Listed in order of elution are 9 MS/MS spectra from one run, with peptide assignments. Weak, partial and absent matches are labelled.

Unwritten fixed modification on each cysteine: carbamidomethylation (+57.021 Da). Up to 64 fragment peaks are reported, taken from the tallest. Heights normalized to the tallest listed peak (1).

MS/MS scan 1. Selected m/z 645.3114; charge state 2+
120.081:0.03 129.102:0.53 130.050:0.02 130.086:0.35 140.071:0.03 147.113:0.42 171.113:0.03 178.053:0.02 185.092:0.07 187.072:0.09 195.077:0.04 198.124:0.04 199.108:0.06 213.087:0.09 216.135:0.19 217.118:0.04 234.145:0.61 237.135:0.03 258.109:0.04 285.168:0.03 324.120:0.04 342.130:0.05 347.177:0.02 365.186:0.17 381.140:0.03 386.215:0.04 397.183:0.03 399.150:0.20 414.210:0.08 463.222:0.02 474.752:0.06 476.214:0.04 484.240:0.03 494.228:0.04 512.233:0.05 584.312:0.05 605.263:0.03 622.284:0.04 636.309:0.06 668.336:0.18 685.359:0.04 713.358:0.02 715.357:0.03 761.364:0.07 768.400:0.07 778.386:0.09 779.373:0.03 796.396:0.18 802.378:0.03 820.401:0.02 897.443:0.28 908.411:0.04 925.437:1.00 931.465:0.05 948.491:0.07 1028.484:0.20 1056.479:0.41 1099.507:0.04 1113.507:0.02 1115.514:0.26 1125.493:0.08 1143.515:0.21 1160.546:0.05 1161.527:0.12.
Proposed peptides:
#1 ET[Dehydrated]EGLRQEMSK (moderate, 65%)
#2 E[Dehydrated]TEGLRQEMSK (very low, 20%)
Too few site-determining ions to place the modification firmly.
Marked peaks for the leading candidate: 147.113 y1 | 234.145 y2 | 365.186 y3 | 494.228 y4 | 622.284 y5 | 778.386 y6 | 948.491 y8 | 474.752 y8^2 | 213.087 b2 | 342.130 b3 | 399.150 b4 | 512.233 b5 | 668.336 b6 | 796.396 b7 | 925.437 b8 | 463.222 b8^2 | 1056.479 b9 | 1143.515 b10 | 129.102 y1-H2O | 130.086 y1-NH3 | 216.135 y2-H2O | 217.118 y2-NH3 | 347.177 y3-H2O | 476.214 y4-H2O | 605.263 y5-NH3 | 761.364 y6-NH3 | 931.465 y8-NH3 | 195.077 b2-H2O | 324.120 b3-H2O | 381.140 b4-H2O | 779.373 b7-NH3 | 908.411 b8-NH3 | 1125.493 b10-H2O | 185.092 a2 | 484.240 a5 | 768.400 a7 | 897.443 a8 | 1028.484 a9 | 1115.514 a10 | 636.309 p-H2O^2 | 171.113 internal GL | 187.072 internal EG | 258.109 internal QE | 285.168 internal RQ | 414.210 internal RQE

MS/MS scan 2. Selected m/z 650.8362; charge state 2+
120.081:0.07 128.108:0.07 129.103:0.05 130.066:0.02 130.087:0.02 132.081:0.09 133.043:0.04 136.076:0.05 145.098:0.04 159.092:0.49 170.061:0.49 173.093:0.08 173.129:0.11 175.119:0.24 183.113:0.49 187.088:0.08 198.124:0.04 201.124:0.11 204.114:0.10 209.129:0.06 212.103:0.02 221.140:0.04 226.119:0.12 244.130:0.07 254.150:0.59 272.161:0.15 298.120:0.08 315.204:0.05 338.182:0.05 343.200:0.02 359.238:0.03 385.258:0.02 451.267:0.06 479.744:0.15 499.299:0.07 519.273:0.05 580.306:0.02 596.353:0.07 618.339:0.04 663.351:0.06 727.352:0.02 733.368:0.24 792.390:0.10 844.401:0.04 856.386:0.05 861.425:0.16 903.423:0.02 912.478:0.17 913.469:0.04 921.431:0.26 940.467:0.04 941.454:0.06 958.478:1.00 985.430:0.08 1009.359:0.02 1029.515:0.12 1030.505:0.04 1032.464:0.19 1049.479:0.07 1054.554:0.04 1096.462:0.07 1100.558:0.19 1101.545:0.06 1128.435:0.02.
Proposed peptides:
#1 VTAAPQS[Formyl]VCALR (high, 90%)
Mods: formylation on S7; Elemental formula: C54H93N17O18S; Backbone bonds with an ion: 9 of 11; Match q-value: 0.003
Marked peaks: 175.119 y1 | 359.238 y3 | 519.273 y4 | 618.339 y5 | 733.368 y6 | 861.425 y7 | 958.478 y8 | 479.744 y8^2 | 1029.515 y9 | 1100.558 y10 | 201.124 b2 | 272.161 b3 | 343.200 b4 | 844.401 y7-NH3 | 940.467 y8-H2O | 941.454 y8-NH3 | 183.113 b2-H2O | 254.150 b3-H2O | 173.129 a2 | 315.204 a4 | 145.098 internal TA-CO | 173.093 internal TA | 198.124 internal PQ-CO | 226.119 internal PQ | 244.130 internal TAA | 133.043 immonium C(cam)

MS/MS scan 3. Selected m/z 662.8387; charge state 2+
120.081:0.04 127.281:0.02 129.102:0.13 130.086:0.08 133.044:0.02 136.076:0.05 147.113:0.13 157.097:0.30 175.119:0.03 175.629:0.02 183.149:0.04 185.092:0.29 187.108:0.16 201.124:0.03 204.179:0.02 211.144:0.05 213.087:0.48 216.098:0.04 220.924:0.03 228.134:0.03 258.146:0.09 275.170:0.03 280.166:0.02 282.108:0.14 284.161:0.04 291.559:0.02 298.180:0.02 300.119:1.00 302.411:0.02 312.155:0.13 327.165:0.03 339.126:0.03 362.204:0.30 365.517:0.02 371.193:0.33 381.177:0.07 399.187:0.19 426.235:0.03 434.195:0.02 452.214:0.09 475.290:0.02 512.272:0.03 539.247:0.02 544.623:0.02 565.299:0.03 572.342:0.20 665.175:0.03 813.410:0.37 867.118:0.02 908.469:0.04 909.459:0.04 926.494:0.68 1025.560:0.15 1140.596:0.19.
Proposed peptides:
#1 SPDVIN[Ammonia-loss]GSPISQK (moderate, 70%)
Marked peaks: 147.113 y1 | 275.170 y2 | 362.204 y3 | 475.290 y4 | 572.342 y5 | 813.410 y8 | 926.494 y9 | 1025.560 y10 | 1140.596 y11 | 185.092 b2 | 300.119 b3 | 399.187 b4 | 512.272 b5 | 129.102 y1-H2O | 130.086 y1-NH3 | 258.146 y2-NH3 | 909.459 y9-NH3 | 282.108 b3-H2O | 381.177 b4-H2O | 157.097 a2 | 371.193 a4 | 183.149 internal PI-CO | 201.124 internal IS | 211.144 internal PI | 213.087 internal PD | 216.098 internal SQ | 312.155 internal PDV | 426.235 internal PISQ

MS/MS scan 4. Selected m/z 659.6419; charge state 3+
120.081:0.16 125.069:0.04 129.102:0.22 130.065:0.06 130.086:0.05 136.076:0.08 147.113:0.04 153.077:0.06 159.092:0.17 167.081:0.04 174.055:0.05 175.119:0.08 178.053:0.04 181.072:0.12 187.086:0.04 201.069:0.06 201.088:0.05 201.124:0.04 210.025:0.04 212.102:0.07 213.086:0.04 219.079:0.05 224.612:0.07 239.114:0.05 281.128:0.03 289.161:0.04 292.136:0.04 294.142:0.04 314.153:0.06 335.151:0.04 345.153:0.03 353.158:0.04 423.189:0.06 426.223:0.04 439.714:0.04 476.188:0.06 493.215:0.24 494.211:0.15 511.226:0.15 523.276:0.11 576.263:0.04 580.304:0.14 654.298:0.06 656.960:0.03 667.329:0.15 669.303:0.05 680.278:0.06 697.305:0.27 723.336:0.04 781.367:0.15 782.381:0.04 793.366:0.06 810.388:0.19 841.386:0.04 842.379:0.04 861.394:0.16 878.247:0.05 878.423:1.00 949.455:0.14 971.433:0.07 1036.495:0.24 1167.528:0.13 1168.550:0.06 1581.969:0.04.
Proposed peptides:
#1 [Carbamyl]-HTASAWLMSAPNSGPHNR (high, 85%)
Mods: carbamylation on the N-terminus; Elemental formula: C83H125N29O26S; Backbone bonds with an ion: 15 of 17; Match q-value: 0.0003
Marked peaks: 175.119 y1 | 289.161 y2 | 426.223 y3 | 523.276 y4 | 580.304 y5 | 667.329 y6 | 781.367 y7 | 878.423 y8 | 439.714 y8^2 | 949.455 y9 | 1036.495 y10 | 1167.528 y11 | 181.072 b1 | 353.158 b3 | 511.226 b5 | 697.305 b6 | 810.388 b7 | 861.394 y8-NH3 | 335.151 b3-H2O | 493.215 b5-H2O | 153.077 a1 | 201.069 internal MS-H2O | 212.102 internal PN | 219.079 internal MS | 345.153 internal SAW | 159.092 immonium W

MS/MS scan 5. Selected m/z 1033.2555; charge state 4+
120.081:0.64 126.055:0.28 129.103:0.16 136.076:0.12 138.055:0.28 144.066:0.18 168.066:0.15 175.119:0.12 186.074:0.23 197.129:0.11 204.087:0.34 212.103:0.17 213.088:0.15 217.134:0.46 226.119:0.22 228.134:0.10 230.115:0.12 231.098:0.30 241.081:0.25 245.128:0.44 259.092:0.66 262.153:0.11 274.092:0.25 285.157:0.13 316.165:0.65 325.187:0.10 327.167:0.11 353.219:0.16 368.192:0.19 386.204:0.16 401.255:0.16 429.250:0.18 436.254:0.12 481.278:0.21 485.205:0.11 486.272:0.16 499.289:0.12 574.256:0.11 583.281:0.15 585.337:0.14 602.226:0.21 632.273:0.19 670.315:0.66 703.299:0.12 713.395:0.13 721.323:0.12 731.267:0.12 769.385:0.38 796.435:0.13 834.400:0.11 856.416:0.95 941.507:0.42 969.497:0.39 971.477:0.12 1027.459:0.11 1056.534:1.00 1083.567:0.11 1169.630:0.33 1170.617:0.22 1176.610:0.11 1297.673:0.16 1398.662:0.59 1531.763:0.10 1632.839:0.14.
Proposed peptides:
#1 EEFPFALGVQTLPQTCDEPKAHTSFQISLSVSYTGSR as its M+2 isotope (high, 85%)
#2 EEFPFALGVQ[Deamidated]TLPQTCDEPKAHTSFQISLSVSYTGSR as its M+1 isotope (very low, 5%)
The 1 Da shift has two readings: isotope or deamidation.
Mods: only the fixed ones; Elemental formula: C183H279N47O60S; Backbone bonds with an ion: 16 of 36; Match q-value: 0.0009
Marked peaks for the leading candidate: 175.119 y1 | 262.153 y2 | 583.281 y5 | 670.315 y6 | 769.385 y7 | 856.416 y8 | 969.497 y9 | 1056.534 y10 | 1169.630 y11 | 1297.673 y12 | 1531.763 y14 | 1632.839 y15 | 1398.662 y25^2 | 259.092 b2 | 721.323 b6 | 834.400 b7 | 245.128 y2-NH3 | 241.081 b2-H2O | 485.205 b4-H2O | 632.273 b5-H2O | 703.299 b6-H2O | 231.098 a2 | 212.103 internal QT-H2O | 226.119 internal PQ | 228.134 internal VQ | 230.115 internal QT | 285.157 internal GVQ | 316.165 internal PFA | 327.167 internal PQT | 386.204 internal GVQT | 429.250 internal PFAL | 486.272 internal PFALG | 585.337 internal PFALGV | 602.226 internal PQTCD | 731.267 internal PQTCDE | 120.081 immonium F | 136.076 immonium Y

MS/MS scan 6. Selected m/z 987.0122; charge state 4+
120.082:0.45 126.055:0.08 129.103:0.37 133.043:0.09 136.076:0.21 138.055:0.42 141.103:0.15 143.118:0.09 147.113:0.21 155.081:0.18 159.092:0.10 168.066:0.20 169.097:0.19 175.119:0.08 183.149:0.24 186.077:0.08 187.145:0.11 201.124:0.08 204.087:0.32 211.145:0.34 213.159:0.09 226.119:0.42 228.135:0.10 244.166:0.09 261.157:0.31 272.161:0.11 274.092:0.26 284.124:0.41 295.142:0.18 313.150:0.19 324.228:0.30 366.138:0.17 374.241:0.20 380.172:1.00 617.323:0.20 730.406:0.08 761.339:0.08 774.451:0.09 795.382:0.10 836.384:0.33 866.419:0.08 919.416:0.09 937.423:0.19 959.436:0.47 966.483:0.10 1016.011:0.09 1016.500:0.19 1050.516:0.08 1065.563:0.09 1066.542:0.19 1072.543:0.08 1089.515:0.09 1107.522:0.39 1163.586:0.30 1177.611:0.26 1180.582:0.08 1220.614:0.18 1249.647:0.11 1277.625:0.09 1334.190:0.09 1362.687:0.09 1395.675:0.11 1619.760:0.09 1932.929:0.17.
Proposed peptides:
#1 DKSDSFGVTIGIGPAGSPLLVGVGVSHSQDTSFLNELNK as its M+2 isotope (very high, 99%)
Mods: none; Elemental formula: C173H276N46O59; Backbone bonds with an ion: 20 of 38; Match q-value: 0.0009
Marked peaks: 147.113 y1 | 261.157 y2 | 374.241 y3 | 617.323 y5 | 730.406 y6 | 1065.563 y9 | 1180.582 y10 | 1395.675 y12 | 1619.760 y14 | 966.483 y18^2 | 1016.011 y19^2 | 1072.543 y20^2 | 1177.611 y22^2 | 1249.647 y24^2 | 836.384 b8 | 937.423 b9 | 1050.516 b10 | 1107.522 b11 | 1220.614 b12 | 1277.625 b13 | 795.382 b17^2 | 129.103 y1-H2O | 226.119 b2-H2O | 313.150 b3-H2O | 919.416 b9-H2O | 1089.515 b11-H2O | 228.135 internal GIG | 272.161 internal TIG | 324.228 internal PLL | 120.082 immonium F

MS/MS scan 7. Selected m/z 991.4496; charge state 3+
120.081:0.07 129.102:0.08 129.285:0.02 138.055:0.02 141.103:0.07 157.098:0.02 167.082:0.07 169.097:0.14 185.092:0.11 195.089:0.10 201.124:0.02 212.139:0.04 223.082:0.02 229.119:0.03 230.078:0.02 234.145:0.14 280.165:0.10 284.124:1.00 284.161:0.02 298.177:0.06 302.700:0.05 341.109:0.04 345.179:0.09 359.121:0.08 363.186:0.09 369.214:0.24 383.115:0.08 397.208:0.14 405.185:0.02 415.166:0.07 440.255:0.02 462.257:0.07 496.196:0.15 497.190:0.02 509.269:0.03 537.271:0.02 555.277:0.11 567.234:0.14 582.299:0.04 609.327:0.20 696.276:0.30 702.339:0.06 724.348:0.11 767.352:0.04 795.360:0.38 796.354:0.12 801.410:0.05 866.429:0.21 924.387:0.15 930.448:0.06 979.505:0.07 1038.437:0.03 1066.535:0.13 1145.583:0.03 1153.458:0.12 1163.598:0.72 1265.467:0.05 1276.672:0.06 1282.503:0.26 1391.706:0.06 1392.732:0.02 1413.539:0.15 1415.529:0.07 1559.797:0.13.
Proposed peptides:
#1 S[Dehydrated]H[Oxidation]CIAEVENDEMPADLPSLAADFVESK (low, 40%)
Marked peaks: 234.145 y2 | 363.186 y3 | 462.257 y4 | 609.327 y5 | 724.348 y6 | 866.429 y8 | 979.505 y9 | 1066.535 y10 | 1163.598 y11 | 582.299 y11^2 | 1276.672 y12 | 1391.706 y13 | 1559.797 y15 | 223.082 b2 | 383.115 b3 | 496.196 b4 | 567.234 b5 | 284.124 b5^2 | 696.276 b6 | 795.360 b7 | 924.387 b8 | 1038.437 b9 | 1153.458 b10 | 1282.503 b11 | 1413.539 b12 | 129.102 y1-H2O | 345.179 y3-H2O | 1145.583 y11-H2O | 1265.467 b11-NH3 | 195.089 a2 | 767.352 a7 | 141.103 internal PA-CO | 157.098 internal PS-CO | 167.082 internal PS-H2O | 169.097 internal PA | 185.092 internal PS | 201.124 internal SL | 229.119 internal EV | 230.078 internal ND | 280.165 internal LPS-H2O | 298.177 internal LPS | 341.109 internal END-H2O | 359.121 internal END | 369.214 internal PSLA | 397.208 internal PADL | 415.166 internal MPAD | 555.277 internal PSLAAD | 120.081 immonium F

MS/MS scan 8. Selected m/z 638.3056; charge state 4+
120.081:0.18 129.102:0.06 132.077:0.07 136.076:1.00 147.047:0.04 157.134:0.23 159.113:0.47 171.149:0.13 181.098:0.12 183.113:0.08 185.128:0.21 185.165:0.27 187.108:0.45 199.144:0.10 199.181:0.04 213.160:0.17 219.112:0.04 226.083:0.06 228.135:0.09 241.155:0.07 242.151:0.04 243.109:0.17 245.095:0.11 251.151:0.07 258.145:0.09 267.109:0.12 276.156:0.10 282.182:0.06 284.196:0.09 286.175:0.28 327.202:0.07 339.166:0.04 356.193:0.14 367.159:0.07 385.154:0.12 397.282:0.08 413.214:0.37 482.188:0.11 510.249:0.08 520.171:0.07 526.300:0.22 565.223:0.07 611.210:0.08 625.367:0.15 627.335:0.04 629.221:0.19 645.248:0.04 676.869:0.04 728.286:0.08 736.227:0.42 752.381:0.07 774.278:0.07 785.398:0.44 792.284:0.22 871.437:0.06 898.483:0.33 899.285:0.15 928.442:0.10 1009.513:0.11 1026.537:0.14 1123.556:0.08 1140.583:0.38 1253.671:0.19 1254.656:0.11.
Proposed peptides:
#1 M[Dioxidation]PCAEDYLSVVLNQLCVLHEK (high, 85%)
Mods: dioxidation on M1; Elemental formula: C109H176N28O36S3; Backbone bonds with an ion: 12 of 20; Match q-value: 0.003
Marked peaks: 276.156 y2 | 413.214 y3 | 526.300 y4 | 625.367 y5 | 785.398 y6 | 898.483 y7 | 1026.537 y8 | 1140.583 y9 | 1253.671 y10 | 627.335 y10^2 | 676.869 y11^2 | 736.227 b6 | 899.285 b7 | 129.102 y1-H2O | 258.145 y2-H2O | 1009.513 y8-NH3 | 1123.556 y9-NH3 | 159.113 internal SV-CO | 171.149 internal VV-CO | 185.165 internal VL-CO | 187.108 internal SV | 199.144 internal VV | 213.160 internal VL | 228.135 internal LN | 242.151 internal QL | 243.109 internal NQ | 251.151 internal LH | 267.109 internal HE | 286.175 internal SVV | 327.202 internal VLN | 356.193 internal LNQ | 510.249 internal CVLH | 136.076 immonium Y

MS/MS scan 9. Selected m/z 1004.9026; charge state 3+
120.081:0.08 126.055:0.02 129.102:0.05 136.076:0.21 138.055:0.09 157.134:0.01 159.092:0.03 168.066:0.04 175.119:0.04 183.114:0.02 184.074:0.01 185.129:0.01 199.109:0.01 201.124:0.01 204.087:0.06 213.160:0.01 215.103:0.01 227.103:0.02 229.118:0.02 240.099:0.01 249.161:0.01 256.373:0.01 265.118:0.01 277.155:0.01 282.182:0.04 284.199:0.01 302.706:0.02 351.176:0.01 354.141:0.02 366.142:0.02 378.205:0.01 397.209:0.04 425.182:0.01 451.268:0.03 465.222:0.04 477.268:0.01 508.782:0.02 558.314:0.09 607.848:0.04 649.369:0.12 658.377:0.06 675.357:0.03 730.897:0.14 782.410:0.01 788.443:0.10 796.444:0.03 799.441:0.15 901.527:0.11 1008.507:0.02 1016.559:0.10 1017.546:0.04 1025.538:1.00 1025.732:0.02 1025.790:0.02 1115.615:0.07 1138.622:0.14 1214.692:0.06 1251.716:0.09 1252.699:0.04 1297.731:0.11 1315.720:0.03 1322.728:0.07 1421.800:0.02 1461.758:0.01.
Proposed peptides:
#1 [Carbamyl]-VHANPLLIDVVTYLVALIPEPSAQQLR (moderate, 80%)
Marked peaks: 175.119 y1 | 799.441 y7 | 1025.538 y9 | 1138.622 y10 | 1251.716 y11 | 1322.728 y12 | 1421.800 y13 | 351.176 b3 | 465.222 b4 | 675.357 b6 | 788.443 b7 | 901.527 b8 | 451.268 b8^2 | 1016.559 b9 | 508.782 b9^2 | 1115.615 b10 | 558.314 b10^2 | 1214.692 b11 | 607.848 b11^2 | 1315.720 b12 | 658.377 b12^2 | 796.444 b14^2 | 782.410 y7-NH3 | 1008.507 y9-NH3 | 1297.731 b12-H2O | 649.369 b12-H2O^2 | 1461.758 b13-NH3 | 730.897 b13-H2O^2 | 157.134 internal AL-CO | 183.114 internal VT-H2O | 185.129 internal AL | 199.109 internal PE-CO | 201.124 internal VT | 213.160 internal LV | 215.103 internal DV | 227.103 internal PE | 229.118 internal ID | 249.161 internal YL-CO | 265.118 internal TY | 277.155 internal YL | 284.199 internal LVA | 378.205 internal TYL | 477.268 internal VTYL | 136.076 immonium Y

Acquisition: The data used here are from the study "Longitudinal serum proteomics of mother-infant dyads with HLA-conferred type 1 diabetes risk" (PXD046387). Sample source (organism): Homo sapiens. Recorded for this sample: material: serum; clinical group: HLA-conferred type 1 diabetes risk. The digesting enzyme was trypsin. Fragmentation by HCD; spectra measured on Q Exactive HF.